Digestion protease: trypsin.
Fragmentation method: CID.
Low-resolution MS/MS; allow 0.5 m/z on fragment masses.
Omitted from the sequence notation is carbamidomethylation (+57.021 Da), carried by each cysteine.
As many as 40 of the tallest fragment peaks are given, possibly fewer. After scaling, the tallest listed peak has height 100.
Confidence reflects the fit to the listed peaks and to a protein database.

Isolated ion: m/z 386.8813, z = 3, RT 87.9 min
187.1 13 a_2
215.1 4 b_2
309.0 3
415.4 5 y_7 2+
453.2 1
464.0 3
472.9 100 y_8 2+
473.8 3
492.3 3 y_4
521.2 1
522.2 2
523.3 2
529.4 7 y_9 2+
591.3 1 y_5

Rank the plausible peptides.
TIDTHVFGLR (prob. 99%)